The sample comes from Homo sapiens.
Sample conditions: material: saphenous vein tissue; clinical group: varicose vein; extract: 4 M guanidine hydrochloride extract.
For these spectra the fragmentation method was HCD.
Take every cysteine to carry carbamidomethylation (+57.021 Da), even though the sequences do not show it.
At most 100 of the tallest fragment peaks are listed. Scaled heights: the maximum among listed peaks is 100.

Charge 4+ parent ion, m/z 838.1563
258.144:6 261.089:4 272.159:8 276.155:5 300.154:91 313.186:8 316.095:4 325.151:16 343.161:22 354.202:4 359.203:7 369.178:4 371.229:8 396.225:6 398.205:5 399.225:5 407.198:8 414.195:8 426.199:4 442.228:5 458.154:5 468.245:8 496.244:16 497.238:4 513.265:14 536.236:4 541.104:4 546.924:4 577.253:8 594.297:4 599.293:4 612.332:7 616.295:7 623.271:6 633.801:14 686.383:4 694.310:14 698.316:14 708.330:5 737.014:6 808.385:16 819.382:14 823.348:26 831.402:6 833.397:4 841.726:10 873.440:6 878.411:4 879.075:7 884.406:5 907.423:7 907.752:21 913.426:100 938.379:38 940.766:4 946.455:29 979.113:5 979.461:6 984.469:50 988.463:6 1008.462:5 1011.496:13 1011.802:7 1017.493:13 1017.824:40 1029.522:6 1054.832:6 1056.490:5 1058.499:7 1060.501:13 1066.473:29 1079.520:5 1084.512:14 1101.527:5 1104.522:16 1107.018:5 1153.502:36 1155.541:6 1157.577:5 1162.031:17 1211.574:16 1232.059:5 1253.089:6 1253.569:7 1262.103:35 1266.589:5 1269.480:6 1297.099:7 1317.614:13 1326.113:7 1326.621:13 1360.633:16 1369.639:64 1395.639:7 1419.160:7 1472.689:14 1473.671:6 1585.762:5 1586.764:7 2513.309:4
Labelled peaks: 258.144 y2-H2O, 261.089 internal-EM, 272.159 a3, 276.155 y2, 300.154 b3, 313.186 internal-VNV, 325.151 internal-EVN-H2O, 343.161 internal-EVN, 371.229 a4, 399.225 b4, 407.198 y3, 414.195 internal-AEVN, 442.228 internal-EVNV, 496.244 b5-NH3, 513.265 b5, 536.236 y4, 577.253 y10++, 612.332 b6, 623.271 y5, 633.801 y11++, 694.310 y6, 698.316 y12++, 819.382 y14++, 823.348 y7, 841.726 y22+++, 884.406 y23+++, 913.426 y24+++, 938.379 y8, 946.455 y25+++, 984.469 y26+++, 1011.496 y17++, 1017.493 y27+++, 1017.824 y27+++ isotope, 1060.501 y28+++, 1066.473 y9, 1104.522 y19++, 1153.502 y10, 1162.031 y20++, 1211.574 y21++, 1253.089 y22-H2O++, 1253.569 y22-NH3++, 1262.103 y22++, 1266.589 y11, 1317.614 y23-NH3++, 1326.113 y23++, 1326.621 y23++ isotope, 1360.633 y24-H2O++, 1369.639 y24++, 1395.639 y12, 1419.160 y25++
Shortlist: {"VAEVNVSQTVDADRLDLEELSKDEASEMEK": 0.99}
Chemical formula: C138H229N37O57S | Mass error: +2.5 ppm | Share of listed intensity explained: 75% | Bonds covered: 23 of 29 | Protein match: Synemin (SYNM, O15061) | Location: 1000-1029 | Residues the ladder does not order: V1-A2, A12-D13, R14-D16, L17-E18, E29-K30